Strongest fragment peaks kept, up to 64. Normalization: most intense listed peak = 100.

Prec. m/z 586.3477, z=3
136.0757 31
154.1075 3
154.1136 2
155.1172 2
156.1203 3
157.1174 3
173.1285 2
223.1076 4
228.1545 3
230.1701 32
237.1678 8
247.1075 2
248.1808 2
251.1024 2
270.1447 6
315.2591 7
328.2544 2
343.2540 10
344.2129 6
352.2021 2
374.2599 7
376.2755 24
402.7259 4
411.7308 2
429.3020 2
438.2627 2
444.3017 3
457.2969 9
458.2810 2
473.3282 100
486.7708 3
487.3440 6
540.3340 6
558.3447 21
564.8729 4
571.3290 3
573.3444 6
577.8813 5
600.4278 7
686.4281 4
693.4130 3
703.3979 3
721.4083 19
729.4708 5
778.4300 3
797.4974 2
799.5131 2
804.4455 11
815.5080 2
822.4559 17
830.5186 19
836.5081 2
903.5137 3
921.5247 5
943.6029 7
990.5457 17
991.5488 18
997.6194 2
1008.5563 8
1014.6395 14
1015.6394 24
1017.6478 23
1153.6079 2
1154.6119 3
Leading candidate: [+229.1629]-NLTYTVSYIPK[+229.1629]
Assignment confidence: 99%
Modified residues: a TMT 6/10/11-plex tag on the N-terminus and a TMT 6/10/11-plex tag on K11; Elemental formula: C77[13C]8H135N15[15N]2O22; Calculated mass: 1756.0177 Da; Bond coverage: 9 of 10; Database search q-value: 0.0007; Precursor neutral mass: 1756.021 Da; Stretches of unproven order: Y8-I9
Annotated peaks: 473.33 [y2]; 230.17 [intact tag]; 136.08 [imm(Y)]; 376.28 [y1]; 558.34 [b3]; 721.41 [b4]; 991.55 [b7-H2O iso1]; 990.55 [b7-H2O]; 822.46 [b5]; 804.45 [b5-H2O]; 457.30 [b2]; 237.17 [y2 2+]; 1008.56 [b7]; 540.33 [b3-H2O]; 344.21 [b1]; 921.52 [b6]; 223.11 [internal SY-CO]; 1154.61 [b8-H2O iso1]; 703.40 [b4-H2O]; 693.41 [a4]; 903.51 [b6-H2O]; 836.51 [y5]; 1153.61 [b8-H2O]; 251.10 [internal SY]; 429.30 [a2]

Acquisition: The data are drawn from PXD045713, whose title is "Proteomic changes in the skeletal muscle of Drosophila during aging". The biological material was derived from Drosophila melanogaster. Experimental condition: run type: fraction series; strain: w1118; material: thorax (skeletal muscle), male; mixed conditions: age 1 week and 8 weeks; fraction: 7. Protein digestion was performed with trypsin. Instrument used: Orbitrap Fusion. Fragmentation used: HCD.